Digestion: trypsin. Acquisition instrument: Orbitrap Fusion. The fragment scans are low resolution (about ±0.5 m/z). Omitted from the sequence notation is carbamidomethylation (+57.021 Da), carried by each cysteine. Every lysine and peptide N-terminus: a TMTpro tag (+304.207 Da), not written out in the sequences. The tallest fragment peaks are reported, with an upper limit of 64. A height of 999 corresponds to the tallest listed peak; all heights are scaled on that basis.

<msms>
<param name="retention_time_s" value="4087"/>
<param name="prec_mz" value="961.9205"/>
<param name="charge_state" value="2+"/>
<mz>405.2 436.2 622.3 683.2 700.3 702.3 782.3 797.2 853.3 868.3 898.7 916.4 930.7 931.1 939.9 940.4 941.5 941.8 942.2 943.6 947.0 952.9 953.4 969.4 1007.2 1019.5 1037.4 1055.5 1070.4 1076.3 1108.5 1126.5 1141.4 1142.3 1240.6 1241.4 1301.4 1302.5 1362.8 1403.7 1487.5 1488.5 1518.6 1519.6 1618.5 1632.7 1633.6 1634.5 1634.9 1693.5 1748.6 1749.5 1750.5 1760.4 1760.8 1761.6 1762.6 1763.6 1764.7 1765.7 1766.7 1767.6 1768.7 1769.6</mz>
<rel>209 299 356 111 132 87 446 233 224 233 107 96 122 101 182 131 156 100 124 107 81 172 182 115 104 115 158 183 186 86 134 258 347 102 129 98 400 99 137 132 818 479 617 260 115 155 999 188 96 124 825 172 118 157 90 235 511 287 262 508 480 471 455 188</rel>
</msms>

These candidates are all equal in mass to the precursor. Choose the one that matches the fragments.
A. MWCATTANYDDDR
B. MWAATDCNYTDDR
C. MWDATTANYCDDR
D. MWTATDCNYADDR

A = MWCATTANYDDDR. Number of matched b and y ions: 20 for A, 9 for B, 8 for C and 8 for D.

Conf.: almost certain, 99%
Peaks accounted for: 405.2: y(3); 436.2: b(1); 622.3: b(2); 683.2: y(5); 782.3: b(3); 797.2: y(6); 853.3: b(4); 868.3: y(7); 952.9: precursor-H2O²⁺; 969.4: y(8); 1037.4: b(6)-H2O; 1055.5: b(6); 1070.4: y(9); 1108.5: b(7)-H2O; 1126.5: b(7); 1141.4: y(10); 1142.3: y(10)+i; 1240.6: b(8); 1241.4: b(8)+i; 1301.4: y(11); 1302.5: y(11)+i; 1403.7: b(9); 1487.5: y(12); 1488.5: y(12)+i; 1518.6: b(10); 1519.6: b(10)+i; 1633.6: b(11); 1634.5: b(11)+i; 1748.6: b(12); 1749.5: b(12)+i